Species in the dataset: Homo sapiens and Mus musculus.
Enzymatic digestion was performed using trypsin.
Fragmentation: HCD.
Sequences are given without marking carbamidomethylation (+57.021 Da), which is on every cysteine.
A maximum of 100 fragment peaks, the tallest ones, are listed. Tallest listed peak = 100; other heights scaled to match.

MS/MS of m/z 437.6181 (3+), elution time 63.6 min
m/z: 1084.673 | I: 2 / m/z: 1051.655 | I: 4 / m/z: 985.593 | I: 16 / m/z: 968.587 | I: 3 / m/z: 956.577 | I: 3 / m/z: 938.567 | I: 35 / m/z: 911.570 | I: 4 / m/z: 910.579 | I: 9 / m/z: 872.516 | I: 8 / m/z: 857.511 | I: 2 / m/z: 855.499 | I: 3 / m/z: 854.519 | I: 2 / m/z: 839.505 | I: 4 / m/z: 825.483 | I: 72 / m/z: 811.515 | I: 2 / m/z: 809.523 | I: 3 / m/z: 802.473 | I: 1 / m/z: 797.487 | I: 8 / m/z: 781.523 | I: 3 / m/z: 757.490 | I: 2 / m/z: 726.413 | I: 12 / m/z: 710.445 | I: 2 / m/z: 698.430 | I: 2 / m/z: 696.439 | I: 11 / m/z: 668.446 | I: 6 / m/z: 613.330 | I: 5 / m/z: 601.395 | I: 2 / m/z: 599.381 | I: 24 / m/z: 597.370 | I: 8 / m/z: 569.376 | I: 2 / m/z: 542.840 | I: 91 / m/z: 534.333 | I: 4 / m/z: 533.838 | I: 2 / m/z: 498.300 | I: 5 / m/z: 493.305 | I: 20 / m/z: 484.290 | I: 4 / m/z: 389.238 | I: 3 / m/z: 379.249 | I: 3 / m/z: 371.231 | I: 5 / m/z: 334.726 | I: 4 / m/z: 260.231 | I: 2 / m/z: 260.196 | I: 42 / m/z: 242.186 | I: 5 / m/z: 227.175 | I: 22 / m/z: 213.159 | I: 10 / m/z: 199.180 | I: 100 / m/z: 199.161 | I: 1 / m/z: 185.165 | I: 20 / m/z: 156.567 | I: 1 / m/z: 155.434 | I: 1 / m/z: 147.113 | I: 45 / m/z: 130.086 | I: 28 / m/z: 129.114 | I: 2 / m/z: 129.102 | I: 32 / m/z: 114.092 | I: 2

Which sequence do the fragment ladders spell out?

Precursor at m/z 437.6181 and 3+, hence neutral mass 1309.832 Da.

y series, C-terminal end first, starting from the mass of water plus a proton (19.018):
y1 147.113: +128.095 = K
y2 260.196: +113.083 = L/I
y3 389.238: +129.042 = E
y5 601.395: +212.157 = a gap that could be L/I + V
y6 757.490: +156.095 = R
y7 872.516: +115.026 = D
y8 985.593: +113.077 = L/I
y9 1084.673: +99.080 = V
Intact peptide (MH+) less the final y ion: 226.17 = tentatively L/I + L/I

b ladder as read from the N-terminus, with a proton (1.007) as the base:
b2 227.175: +226.168 = tentatively L/I + L/I
b 1051.655: +824.480 = an unread stretch
From: last b ion; to: whole peptide (MH+ - H2O); difference: 241.17 = a gap that could be K + L/I

Together the steps give <gap 226.168>VLDR<gap 212.157>ELK, with each open stretch written as its mass. Each L may be isoleucine.

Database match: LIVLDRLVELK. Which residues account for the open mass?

226.168: LI, 226.168 by calculation
212.157: LV, 212.152 by calculation
Total: 1309.833 Da calculated, 1309.832 Da from the precursor.

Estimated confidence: 0.99
Fragment assignments:
mz,ion
129.102,y1-H2O
129.114,immonium R
130.086,y1-NH3
147.113,y1
185.165,internal-IV-CO
199.180,a2
213.159,internal-IV
227.175,b2
242.186,y2-H2O
260.196,y2
371.231,y3-H2O
379.249,y6^2
389.238,y3
484.290,internal-VLDR
493.305,y8^2
498.300,internal-LDRL
533.838,y9-H2O^2
542.840,y9^2
599.381,y10^2
601.395,y5
757.490,y6
855.499,y7-NH3
872.516,y7
985.593,y8
1051.655,b9
1084.673,y9